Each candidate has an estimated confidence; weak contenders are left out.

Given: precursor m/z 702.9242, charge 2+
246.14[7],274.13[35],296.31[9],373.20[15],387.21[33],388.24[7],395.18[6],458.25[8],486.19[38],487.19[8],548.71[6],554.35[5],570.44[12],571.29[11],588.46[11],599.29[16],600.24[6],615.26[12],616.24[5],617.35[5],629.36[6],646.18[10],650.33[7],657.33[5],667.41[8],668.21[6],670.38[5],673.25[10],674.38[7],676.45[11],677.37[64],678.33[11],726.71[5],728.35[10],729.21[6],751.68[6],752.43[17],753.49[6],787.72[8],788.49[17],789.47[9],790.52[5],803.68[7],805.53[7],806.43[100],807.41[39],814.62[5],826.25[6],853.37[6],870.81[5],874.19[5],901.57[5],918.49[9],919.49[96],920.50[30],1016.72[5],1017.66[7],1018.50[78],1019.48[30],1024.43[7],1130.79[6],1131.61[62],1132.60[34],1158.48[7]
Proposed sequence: IC(+57.02)IVIEPAQLLK(+8.01), 0.99
Modifications: carbamidomethylation on C2 and a heavy SILAC label on K12
Molecular formula: C58[13C]6H113N13[15N]2O17S
Precursor error: +2.6 ppm
Intensity explained: 73%
Cleavages seen: 7 of 11
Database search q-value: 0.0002
From protein: Tensin-3 (TNS3, Q68CZ2)
Observed mass: 1403.834 Da
Residues the ladder does not order: P7-Q9, L10-K12
Fragment annotation: y6 = 677.37; y7 +E = 806.43; y8 +I = 919.49; y9 +V = 1018.50; y10 +I = 1131.61; y11++ +C(+57.02) = 646.18; b2 +IC(+57.02) = 274.13; b3 +I = 387.21; b4 +V = 486.19; b5 +I = 599.29; b6 +E = 728.35; b9 +PAQ = 1024.43; y7-H2O = 788.49; y8-H2O = 901.57; a2 = 246.14; a4 = 458.25; b3 M+1 = 388.24; b4 M+1 = 487.19; b5 M+1 = 600.24; y6 M+1 = 678.33; b6 M+1 = 729.21; y7-H2O M+1 = 789.47; y7 M+1 = 807.41; y8 M+1 = 920.50; y9 M+1 = 1019.48; y10 M+1 = 1132.60

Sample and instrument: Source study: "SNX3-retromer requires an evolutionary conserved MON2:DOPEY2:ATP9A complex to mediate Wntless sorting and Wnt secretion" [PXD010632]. In terms of species, the sample is from Homo sapiens. The study identifies interaction partners of the retromer-associated sorting nexin SNX3 in human cells to understand how SNX3-retromer sorts the Wnt chaperone Wntless. GFP, GFP-SNX3 and GFP-SNX12 expressing RPE-1 cells were SILAC-labelled, immunoisolated with GFP traps, pooled and analysed together in one multiplexed LC-MS/MS dataset. Conditions of this sample: strain: RPE-1; material: cell lysate; extract: GFP nanotrap immunoprecipitation; silac channels: GFP (light), GFP-SNX3 (medium), GFP-SNX12 (heavy). Protein cleavage by trypsin. Setup: LTQ Orbitrap Velos, CID. Fragments were measured at unit resolution, so match them within 0.5 m/z.